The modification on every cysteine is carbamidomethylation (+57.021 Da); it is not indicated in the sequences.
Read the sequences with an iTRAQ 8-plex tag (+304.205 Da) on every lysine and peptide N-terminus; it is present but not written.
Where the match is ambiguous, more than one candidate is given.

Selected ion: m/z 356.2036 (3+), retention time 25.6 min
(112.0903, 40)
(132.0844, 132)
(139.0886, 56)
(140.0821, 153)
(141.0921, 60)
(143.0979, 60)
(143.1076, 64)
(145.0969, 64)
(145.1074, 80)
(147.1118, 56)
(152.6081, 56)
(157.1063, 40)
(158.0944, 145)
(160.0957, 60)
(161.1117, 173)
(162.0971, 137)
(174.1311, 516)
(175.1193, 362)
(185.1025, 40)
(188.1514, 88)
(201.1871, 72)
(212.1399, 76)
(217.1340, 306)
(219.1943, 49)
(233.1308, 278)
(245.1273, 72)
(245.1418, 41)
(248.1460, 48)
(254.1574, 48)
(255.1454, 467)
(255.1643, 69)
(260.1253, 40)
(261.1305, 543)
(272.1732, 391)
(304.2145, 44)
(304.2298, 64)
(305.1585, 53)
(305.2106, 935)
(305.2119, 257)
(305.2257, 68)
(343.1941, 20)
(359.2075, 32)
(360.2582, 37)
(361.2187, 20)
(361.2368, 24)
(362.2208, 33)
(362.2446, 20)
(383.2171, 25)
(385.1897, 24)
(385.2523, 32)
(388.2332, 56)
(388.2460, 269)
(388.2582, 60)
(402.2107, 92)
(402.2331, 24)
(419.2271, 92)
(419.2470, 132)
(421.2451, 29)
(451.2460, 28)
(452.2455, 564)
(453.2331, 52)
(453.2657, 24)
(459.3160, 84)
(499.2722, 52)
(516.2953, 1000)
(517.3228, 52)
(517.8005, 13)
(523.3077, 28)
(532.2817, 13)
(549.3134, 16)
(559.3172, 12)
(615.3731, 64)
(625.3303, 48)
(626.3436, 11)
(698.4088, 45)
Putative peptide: not identified

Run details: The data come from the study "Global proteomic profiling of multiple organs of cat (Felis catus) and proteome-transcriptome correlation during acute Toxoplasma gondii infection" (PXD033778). The sample originates from Felis catus. Sample details: time: 7 days post-infection. Proteolytic enzyme: trypsin. Spectra from TripleTOF 5600.